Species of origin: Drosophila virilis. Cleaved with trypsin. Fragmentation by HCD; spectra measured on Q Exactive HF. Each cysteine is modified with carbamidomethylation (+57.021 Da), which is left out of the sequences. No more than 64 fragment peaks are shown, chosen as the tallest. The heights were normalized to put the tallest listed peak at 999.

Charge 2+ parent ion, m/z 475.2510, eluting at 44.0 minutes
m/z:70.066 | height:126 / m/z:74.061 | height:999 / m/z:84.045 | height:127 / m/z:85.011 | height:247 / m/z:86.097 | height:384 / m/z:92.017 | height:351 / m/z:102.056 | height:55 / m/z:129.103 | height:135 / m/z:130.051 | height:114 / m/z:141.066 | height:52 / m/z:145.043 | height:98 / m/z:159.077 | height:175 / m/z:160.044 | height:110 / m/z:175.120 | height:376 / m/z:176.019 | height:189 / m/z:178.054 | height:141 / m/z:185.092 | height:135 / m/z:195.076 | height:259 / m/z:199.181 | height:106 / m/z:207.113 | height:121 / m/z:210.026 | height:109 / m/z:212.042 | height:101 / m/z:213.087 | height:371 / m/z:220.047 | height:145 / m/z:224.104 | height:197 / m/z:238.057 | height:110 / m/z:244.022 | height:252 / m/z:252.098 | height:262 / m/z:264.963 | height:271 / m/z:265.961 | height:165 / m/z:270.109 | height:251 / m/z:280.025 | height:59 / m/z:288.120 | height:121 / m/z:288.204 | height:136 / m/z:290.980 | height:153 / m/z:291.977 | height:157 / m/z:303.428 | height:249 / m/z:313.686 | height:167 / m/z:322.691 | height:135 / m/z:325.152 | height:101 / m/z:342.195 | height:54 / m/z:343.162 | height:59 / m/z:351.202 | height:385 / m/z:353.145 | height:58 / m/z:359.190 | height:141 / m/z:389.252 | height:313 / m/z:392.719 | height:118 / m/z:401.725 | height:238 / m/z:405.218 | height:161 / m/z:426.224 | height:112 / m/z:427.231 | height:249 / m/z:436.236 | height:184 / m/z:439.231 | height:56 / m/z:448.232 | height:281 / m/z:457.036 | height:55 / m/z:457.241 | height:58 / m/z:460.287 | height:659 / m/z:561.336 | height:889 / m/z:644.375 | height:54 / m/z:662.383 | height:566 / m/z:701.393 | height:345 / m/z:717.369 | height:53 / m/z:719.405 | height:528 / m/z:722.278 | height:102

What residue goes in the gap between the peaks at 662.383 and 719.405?
gap=57.022; residue=glycine (G); residue mass=57.021

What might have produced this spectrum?
[Acetyl]-STGTTATIR (confident, 99%)

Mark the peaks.
175.120 y1 | 288.204 y2 | 389.252 y3 | 460.287 y4 | 561.336 y5 | 662.383 y6 | 719.405 y7 | 130.051 b1 | 288.120 b3 | 644.375 y6-H2O | 322.691 y6-H2O^2 | 701.393 y7-H2O | 351.202 y7-H2O^2 | 401.725 y8-H2O^2 | 213.087 b2-H2O | 270.109 b3-H2O | 102.056 a1 | 141.066 internal-TG-H2O | 159.077 internal-TG | 74.061 imm. T | 86.097 imm. L/I